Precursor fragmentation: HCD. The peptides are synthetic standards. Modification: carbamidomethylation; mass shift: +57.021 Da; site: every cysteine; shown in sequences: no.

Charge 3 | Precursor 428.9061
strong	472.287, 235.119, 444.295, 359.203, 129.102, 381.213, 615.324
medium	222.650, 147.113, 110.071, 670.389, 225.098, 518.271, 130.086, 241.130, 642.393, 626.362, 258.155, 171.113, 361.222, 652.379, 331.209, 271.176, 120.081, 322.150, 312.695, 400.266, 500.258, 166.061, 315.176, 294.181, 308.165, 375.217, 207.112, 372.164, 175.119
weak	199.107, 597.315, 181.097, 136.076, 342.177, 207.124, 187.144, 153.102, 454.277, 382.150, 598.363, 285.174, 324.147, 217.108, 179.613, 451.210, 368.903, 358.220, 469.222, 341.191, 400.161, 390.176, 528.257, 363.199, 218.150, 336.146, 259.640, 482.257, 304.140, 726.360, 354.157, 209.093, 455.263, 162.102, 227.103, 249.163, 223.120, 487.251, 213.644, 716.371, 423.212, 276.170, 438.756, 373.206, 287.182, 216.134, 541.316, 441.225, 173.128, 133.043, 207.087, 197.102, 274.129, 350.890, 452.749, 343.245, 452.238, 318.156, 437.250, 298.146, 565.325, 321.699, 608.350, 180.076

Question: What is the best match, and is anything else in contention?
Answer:
1) TRTLPTPHSFK | 0.99

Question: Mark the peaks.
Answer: {"147.113": "y1", "294.181": "y2", "381.213": "y3", "518.271": "y4", "259.640": "y4(2+)", "615.324": "y5", "308.165": "y5(2+)", "716.371": "y6", "258.155": "b2", "359.203": "b3", "472.287": "b4", "285.174": "b5(2+)", "670.389": "b6", "452.749": "b8(2+)", "129.102": "y1-H2O", "130.086": "y1-NH3", "363.199": "y3-H2O", "500.258": "y4-H2O", "597.315": "y5-H2O", "241.130": "b2-NH3", "341.191": "b3-H2O", "342.177": "b3-NH3", "454.277": "b4-H2O", "455.263": "b4-NH3", "276.170": "b5-H2O(2+)", "652.379": "b6-H2O", "375.217": "b7-H2O(2+)", "331.209": "a3", "444.295": "a4", "642.393": "a6", "171.113": "int. PT-CO", "181.097": "int. PT-H2O", "197.102": "int. HS-CO", "199.107": "int. PT", "207.087": "int. HS-H2O", "207.124": "int. PH-CO", "225.098": "int. HS", "235.119": "int. PH", "304.140": "int. PHS-H2O", "322.150": "int. PHS", "354.157": "int. HSF-H2O", "372.164": "int. HSF", "469.222": "int. PHSF", "110.071": "immonium H", "120.081": "immonium F"}

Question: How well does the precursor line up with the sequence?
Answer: The theoretical m/z is 428.9068, which gives an error of -1.7 ppm.

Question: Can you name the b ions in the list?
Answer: b2, b3, b4, b5, b6 and b8.